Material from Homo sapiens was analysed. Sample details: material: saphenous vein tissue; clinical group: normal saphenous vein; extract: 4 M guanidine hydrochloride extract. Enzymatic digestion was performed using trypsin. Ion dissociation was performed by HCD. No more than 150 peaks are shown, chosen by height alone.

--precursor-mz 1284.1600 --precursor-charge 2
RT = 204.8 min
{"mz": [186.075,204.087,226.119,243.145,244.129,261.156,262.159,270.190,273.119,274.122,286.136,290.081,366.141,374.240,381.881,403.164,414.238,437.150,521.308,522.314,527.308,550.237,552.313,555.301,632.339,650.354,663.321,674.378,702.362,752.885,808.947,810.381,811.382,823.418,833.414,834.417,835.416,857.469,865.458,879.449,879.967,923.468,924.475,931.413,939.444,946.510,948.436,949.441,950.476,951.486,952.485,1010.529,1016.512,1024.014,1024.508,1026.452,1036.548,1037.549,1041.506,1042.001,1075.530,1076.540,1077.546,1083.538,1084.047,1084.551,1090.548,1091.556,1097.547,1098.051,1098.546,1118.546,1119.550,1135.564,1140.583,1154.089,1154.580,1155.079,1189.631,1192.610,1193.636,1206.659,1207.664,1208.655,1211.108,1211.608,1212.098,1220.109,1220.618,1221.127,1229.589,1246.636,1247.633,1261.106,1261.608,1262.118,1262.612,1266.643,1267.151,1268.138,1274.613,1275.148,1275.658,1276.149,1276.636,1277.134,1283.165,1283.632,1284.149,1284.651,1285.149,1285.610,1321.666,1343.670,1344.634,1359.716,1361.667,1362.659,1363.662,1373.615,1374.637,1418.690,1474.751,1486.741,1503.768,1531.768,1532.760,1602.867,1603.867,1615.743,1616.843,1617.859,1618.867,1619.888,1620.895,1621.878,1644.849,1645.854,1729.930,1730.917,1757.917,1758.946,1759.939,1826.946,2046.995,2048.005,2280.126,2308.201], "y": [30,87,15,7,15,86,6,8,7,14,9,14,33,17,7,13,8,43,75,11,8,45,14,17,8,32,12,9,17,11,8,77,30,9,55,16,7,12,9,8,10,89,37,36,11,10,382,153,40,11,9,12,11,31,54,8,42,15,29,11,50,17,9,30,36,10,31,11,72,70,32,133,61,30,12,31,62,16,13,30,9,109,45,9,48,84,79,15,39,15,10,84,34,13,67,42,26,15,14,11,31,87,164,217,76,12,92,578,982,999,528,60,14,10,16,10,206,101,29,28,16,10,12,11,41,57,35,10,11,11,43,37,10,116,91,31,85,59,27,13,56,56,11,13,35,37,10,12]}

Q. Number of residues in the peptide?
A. The peptide is 22 residues long.

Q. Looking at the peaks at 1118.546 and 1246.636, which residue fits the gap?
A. A gap of 128.090 fits lysine (K), residue mass 128.095.

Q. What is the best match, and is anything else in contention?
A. RIGNNFMDGLKDGIILC[Carbamidomethyl]EFINK
Reliability: very strong

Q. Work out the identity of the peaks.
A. 261.156 (y2) | 374.240 (y3) | 521.308 (y4) | 650.354 (y5) | 810.381 (y6) | 923.468 (y7) | 1036.548 (y8) | 1206.659 (y10) | 1321.666 (y11) | 1619.888 (y14) | 270.190 (b2) | 555.301 (b5) | 702.362 (b6) | 833.414 (b7) | 948.436 (b8) | 1118.546 (b10) | 1246.636 (b11) | 1361.667 (b12) | 1418.690 (b13) | 1531.768 (b14) | 1644.849 (b15) | 1757.917 (b16) | 2046.995 (b18) | 1024.014 (b18 2+) | 1097.547 (b19 2+) | 1154.089 (b20 2+) | 1211.108 (b21 2+) | 243.145 (y2-H2O) | 244.129 (y2-NH3) | 632.339 (y5-H2O) | 1189.631 (y10-NH3) | 1602.867 (y14-NH3) | 2280.126 (y20-H2O) | 931.413 (b8-NH3) | 1343.670 (b12-H2O) | 1344.634 (b12-NH3) | 950.476 (b17-H2O 2+) | 527.308 (a5) | 674.378 (a6) | 1090.548 (a10) | 1503.768 (a14) | 1275.148 (p-H2O 2+) | 1275.658 (p-NH3 2+) | 274.122 (LC[Carbamidomethyl] internal) | 290.081 (C[Carbamidomethyl]E internal) | 403.164 (LC[Carbamidomethyl]E internal) | 414.238 (DGLK internal) | 437.150 (C[Carbamidomethyl]EF internal) | 550.237 (LC[Carbamidomethyl]EF internal) | 262.159 (y2 iso1) | 522.314 (y4 iso1) | 811.382 (y6 iso1) | 834.417 (b7 iso1) | 835.416 (b7 iso2) | 924.475 (y7 iso1) | 949.441 (b8 iso1) | 1024.508 (b18 2+ iso1) | 1037.549 (y8 iso1) | 1091.556 (a10 iso1) | 1098.051 (b19 2+ iso1) | 1098.546 (b19 2+ iso2) | 1119.550 (b10 iso1) | 1207.664 (y10 iso1) | 1211.608 (b21 2+ iso1) | 1247.633 (b11 iso1) | 1276.149 (p-NH3 2+ iso1) | 1532.760 (b14 iso1) | 1603.867 (y14-NH3 iso1) | 1620.895 (y14 iso1) | 1645.854 (b15 iso1) | 2048.005 (b18 iso1)